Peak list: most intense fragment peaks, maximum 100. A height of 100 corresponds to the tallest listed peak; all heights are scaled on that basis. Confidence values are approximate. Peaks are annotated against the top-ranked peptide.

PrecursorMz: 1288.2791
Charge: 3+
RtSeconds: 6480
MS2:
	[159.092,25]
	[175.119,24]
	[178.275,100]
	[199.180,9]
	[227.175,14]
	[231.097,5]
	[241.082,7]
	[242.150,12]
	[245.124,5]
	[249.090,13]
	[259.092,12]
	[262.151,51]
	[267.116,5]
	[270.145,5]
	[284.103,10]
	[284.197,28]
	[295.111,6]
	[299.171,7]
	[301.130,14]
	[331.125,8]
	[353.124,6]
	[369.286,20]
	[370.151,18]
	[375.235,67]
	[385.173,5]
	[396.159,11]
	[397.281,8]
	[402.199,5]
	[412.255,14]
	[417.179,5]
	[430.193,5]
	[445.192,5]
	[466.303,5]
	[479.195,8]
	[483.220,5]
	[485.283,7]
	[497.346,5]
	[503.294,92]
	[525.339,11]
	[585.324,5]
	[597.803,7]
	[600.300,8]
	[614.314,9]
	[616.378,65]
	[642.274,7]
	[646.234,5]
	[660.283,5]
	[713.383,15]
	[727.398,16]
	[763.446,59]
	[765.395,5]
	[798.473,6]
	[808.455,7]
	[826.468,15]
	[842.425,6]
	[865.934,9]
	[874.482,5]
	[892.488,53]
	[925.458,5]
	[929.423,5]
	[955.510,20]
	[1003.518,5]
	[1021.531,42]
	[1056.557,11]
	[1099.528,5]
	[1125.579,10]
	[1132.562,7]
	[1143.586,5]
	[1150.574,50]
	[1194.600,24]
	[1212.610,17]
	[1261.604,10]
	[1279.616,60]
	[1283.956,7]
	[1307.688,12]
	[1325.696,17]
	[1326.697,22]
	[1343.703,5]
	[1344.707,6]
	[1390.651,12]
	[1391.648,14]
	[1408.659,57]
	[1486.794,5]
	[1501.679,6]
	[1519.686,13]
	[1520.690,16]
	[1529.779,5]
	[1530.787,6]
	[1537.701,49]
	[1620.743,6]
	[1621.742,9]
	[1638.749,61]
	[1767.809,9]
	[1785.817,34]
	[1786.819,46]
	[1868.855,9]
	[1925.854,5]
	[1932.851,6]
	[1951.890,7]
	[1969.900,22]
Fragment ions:
| m/z | ion |
|---|---|
| 159.09 | immonium W |
| 175.12 | y1 |
| 199.18 | a2 |
| 227.18 | b2 |
| 231.10 | internal-ET |
| 241.08 | internal-EE-H2O |
| 242.15 | internal-IQ |
| 245.12 | y2-NH3 |
| 249.09 | internal-TM[+15.9949] |
| 259.09 | internal-EE |
| 262.15 | y2 |
| 267.12 | internal-M[+15.9949]F-CO |
| 284.20 | b3 |
| 295.11 | internal-M[+15.9949]F |
| 299.17 | internal-GIQ |
| 301.13 | internal-WN |
| 331.13 | internal-QSD |
| 369.29 | a4 |
| 375.24 | y3 |
| 396.16 | internal-TM[+15.9949]F |
| 397.28 | b4 |
| 402.20 | internal-NSVT |
| 412.26 | internal-LGIQ |
| 430.19 | internal-QSDV |
| 445.19 | internal-DVET |
| 485.28 | y4-H2O |
| 497.35 | a5 |
| 503.29 | y4 |
| 525.34 | b5 |
| 616.38 | y5 |
| 727.40 | b7 |
| 763.45 | y6 |
| 798.47 | a8 |
| 808.46 | b8-H2O |
| 826.47 | b8 |
| 874.48 | y7-H2O |
| 892.49 | y7 |
| 955.51 | b9 |
| 1003.52 | y8-H2O |
| 1021.53 | y8 |
| 1056.56 | b10 |
| 1125.58 | b11-H2O |
| 1132.56 | y9-H2O |
| 1143.59 | b11 |
| 1150.57 | y9 |
| 1212.61 | b12-H2O |
| 1261.60 | y10-H2O |
| 1279.62 | y10 |
| 1325.70 | b13-H2O |
| 1326.70 | b13-H2O M+1 |
| 1343.70 | b13 |
| 1344.71 | b13 M+1 |
| 1390.65 | y11-H2O |
| 1391.65 | y11-H2O M+1 |
| 1408.66 | y11 |
| 1519.69 | y12-H2O |
| 1520.69 | y12-H2O M+1 |
| 1529.78 | b14 |
| 1530.79 | b14 M+1 |
| 1537.70 | y12 |
| 1620.74 | y13-H2O |
| 1621.74 | y13-H2O M+1 |
| 1638.75 | y13 |
| 1767.81 | y14-H2O |
| 1785.82 | y14 |
| 1786.82 | y14 M+1 |
| 1868.86 | y15-CH4SO |
| 1932.85 | y15 |
| 1969.90 | y16-CH4SO |
Call: ILGIQSDVETSSIWNSVTM[+15.9949]FTEEEEEEFLQLSR
Assignment confidence: 99%
Other contenders: none in contention
Modified residues: oxidation on M19
Bond coverage: 26 of 32
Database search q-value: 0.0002
Measured neutral mass: 3861.815 Da

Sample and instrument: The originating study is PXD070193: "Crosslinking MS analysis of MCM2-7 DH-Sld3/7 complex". organism=Saccharomyces cerevisiae. The sample: run type: fraction series; material: purified MCM2-7 double hexamer-Sld3/Sld7 protein complex; treatment: BS3 crosslinking; dose: 5 mM BS3; extract: tryptic peptides, size exclusion enriched crosslinked peptides; fraction: SEC fraction 10. The protein sample was treated with trypsin for digestion. The instrument in this experiment was Orbitrap Fusion Lumos.